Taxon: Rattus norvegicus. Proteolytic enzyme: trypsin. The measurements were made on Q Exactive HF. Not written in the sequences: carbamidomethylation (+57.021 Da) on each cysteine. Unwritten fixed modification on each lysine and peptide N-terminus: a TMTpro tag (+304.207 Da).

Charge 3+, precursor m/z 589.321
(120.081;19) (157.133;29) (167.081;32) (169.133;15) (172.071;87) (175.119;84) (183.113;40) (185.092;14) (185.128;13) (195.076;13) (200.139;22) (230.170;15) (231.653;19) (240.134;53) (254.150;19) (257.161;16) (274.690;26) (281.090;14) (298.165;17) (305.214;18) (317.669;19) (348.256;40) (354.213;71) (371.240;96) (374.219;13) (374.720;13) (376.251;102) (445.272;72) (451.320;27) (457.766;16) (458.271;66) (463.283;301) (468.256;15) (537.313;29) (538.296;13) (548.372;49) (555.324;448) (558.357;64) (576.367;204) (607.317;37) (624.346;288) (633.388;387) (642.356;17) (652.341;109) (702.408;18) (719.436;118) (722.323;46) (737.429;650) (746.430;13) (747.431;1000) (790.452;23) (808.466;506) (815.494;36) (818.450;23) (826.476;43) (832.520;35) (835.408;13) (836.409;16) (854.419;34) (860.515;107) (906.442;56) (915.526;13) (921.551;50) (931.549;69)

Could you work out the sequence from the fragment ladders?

The precursor is at m/z 589.321, its charge is 3+, and its neutral mass is 1764.941 Da.

y series, reading in from the C-terminus, initial value water plus a proton (19.018):
y1 175.119: +156.101 = R
y3 371.240: +196.121 = a gap (could be P + V, in either order)
y4 458.271: +87.031 = S
y5 555.324: +97.053 = P
y6 722.323: +166.999 = S(+79.97)
y7 835.408: +113.085 = L/I
y8 906.442: +71.034 = A
Intact peptide (MH+) less the final y ion: 859.51 = a gap (residues unknown)

b series, N-terminal residue first, counted from a proton (1.007):
b1 376.251: +375.244 = A with the terminal +304.21
b2 463.283: +87.032 = S
b3 576.367: +113.084 = L/I
b4 633.388: +57.021 = G
b5 747.431: +114.043 = N
b6 860.515: +113.084 = L/I
b7 931.549: +71.034 = A

So far the sequence reads ASLGNLALS[Phospho]PS{196.121}R, with masses in place of the unread parts. L is written for L/I.

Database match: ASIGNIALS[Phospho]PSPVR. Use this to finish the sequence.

196.121 = PV (calculated 196.121)
Its calculated mass is 1764.946 Da, and the precursor gives 1764.941.

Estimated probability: 99%
What each peak is: int(IA-28) at 157.133; int(PS-18) at 167.081; int(GN) at 172.071; y1 at 175.119; int(PS) at 185.092; int(IA) at 185.128; y2-17 at 257.161; int(LS[Phospho]) at 281.090; whole tag at 305.214; a1 at 348.256; y3-17 at 354.213; y3 at 371.240; b1 at 376.251; b2-18 at 445.272; y4 at 458.271; b2 at 463.283; y5-18 at 537.313; y5-17 at 538.296; a3 at 548.372; y5 at 555.324; b3-18 at 558.357; b3 at 576.367; y6-98 at 624.346; b4 at 633.388; y12^2 at 652.341; a5 at 719.436; y6 at 722.323; y7-98 at 737.429; b5 at 747.431; y8-98 at 808.466; a6 at 832.520; y7 at 835.408; b6 at 860.515; y8 at 906.442; y9-98 at 921.551; b7 at 931.549